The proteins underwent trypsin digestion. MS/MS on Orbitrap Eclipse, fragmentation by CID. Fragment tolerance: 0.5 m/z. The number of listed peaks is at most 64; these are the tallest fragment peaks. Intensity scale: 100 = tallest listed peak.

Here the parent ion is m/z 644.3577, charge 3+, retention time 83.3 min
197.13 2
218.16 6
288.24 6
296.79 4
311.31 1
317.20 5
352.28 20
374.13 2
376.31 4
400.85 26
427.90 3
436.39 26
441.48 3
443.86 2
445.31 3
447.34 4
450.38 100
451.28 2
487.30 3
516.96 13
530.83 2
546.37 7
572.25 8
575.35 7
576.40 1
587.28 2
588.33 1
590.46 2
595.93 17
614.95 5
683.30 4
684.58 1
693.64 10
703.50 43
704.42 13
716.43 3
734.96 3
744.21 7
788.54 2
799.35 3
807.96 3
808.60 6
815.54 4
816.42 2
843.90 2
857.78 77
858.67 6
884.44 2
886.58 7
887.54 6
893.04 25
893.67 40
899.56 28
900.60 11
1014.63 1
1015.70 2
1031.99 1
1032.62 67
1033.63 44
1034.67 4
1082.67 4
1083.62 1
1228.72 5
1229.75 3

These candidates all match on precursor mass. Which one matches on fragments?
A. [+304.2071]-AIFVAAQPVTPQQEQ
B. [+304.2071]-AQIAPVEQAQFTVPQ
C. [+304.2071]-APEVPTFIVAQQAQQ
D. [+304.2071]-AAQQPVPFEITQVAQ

D: [+304.2071]-AAQQPVPFEITQVAQ. Matched b and y ions by option: 1 for A, 3 for B, 3 for C and 12 for D.

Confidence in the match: confident, 99%
Fragment assignments: 218.16 y2 | 317.20 y3 | 352.28 b4++ | 376.31 b1 | 400.85 b5++ | 445.31 y4 | 447.34 b2 | 450.38 b6++ | 516.96 y9++ | 546.37 y5 | 575.35 b3 | 576.40 b3 iso1 | 693.64 b10++ | 703.50 b4 | 704.42 b4 iso1 | 734.96 b11-H2O++ | 744.21 b11++ | 788.54 y7 | 807.96 b12++ | 857.78 b13++ | 893.04 b14++ | 899.56 b6 | 900.60 b6 iso1 | 1032.62 y9 | 1033.63 y9 iso1 | 1228.72 y11 | 1229.75 y11 iso1